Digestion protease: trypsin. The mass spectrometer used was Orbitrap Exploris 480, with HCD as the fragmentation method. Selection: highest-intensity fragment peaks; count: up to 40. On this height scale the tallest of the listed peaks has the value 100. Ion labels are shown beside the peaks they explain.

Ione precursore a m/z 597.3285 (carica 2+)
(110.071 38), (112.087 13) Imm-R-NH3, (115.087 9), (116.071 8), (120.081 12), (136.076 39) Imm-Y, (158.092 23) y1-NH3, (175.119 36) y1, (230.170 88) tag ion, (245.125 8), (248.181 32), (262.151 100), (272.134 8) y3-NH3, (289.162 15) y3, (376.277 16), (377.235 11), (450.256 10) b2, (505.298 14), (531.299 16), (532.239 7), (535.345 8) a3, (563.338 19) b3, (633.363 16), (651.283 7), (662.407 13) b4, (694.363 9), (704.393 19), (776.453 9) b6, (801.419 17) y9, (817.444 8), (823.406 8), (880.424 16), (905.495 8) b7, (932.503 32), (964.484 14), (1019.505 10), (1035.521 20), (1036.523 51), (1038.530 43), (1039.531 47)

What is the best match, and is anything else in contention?
(+229.16)-YGLVGGEGGR (99%)